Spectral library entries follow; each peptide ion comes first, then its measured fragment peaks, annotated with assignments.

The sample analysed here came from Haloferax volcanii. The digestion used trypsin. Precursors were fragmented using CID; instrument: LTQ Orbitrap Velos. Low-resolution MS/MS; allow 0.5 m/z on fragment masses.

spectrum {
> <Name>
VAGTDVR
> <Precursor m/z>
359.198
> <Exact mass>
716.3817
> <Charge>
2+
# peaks
141.12 / 1
143.11 / 14 <a2>
159.18 / 1
171.12 / 28 <b2>
175.19 / 2 <y1>
187.07 / 3
228.16 / 2 <b3>
244.18 / 2
258.14 / 1
265.42 / 1
270.13 / 1
274.19 / 24 <y2>
297.17 / 1
315.27 / 1
328.81 / 13
336.47 / 1
337.36 / 2
340.23 / 2
341.28 / 9
342.28 / 3
345.33 / 1
346.88 / 1
350.13 / 68 <precursor-H2O++>
352.59 / 1
389.27 / 4 <y3>
402.27 / 3
426.24 / 4 <b5-H2O>
444.21 / 16 <b5>
459.32 / 5
460.31 / 1
490.28 / 4 <y4>
529.28 / 5 <y5-H2O>
530.35 / 14 <y5-NH3>
531.35 / 4 <y5-NH3 isotope>
547.32 / 100 <y5>
548.33 / 1 <y5 isotope>
559.35 / 2
600.28 / 2
618.35 / 18 <y6>
645.36 / 1
}
Reliability: very strong

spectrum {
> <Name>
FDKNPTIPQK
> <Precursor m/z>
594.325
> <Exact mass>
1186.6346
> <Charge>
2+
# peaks
226.11 / 13
372.21 / 80 <y3>
373.18 / 16
391.10 / 13 <b3>
463.44 / 58 <y8++>
487.28 / 15 <b4-H2O>
488.22 / 13
505.23 / 58 <b4>
506.28 / 11 <b4 isotope>
520.69 / 15 <y9++>
533.04 / 9
550.31 / 9
554.44 / 13
558.13 / 11
568.07 / 8
570.86 / 8
571.88 / 9
572.89 / 8
574.36 / 10
575.52 / 16
576.43 / 65
577.51 / 26
578.76 / 14
581.55 / 9
582.46 / 13
583.83 / 20
585.10 / 69 <precursor-H2O++>
585.78 / 31
586.42 / 9 <y5>
683.42 / 100 <y6>
684.49 / 32 <y6 isotope>
797.46 / 48 <y7>
798.44 / 39
799.37 / 15
816.41 / 74 <b7>
817.46 / 24 <b7 isotope>
911.47 / 20
912.47 / 10
1040.50 / 10 <y9>
1041.57 / 12 <b9>
}
Reliability: very strong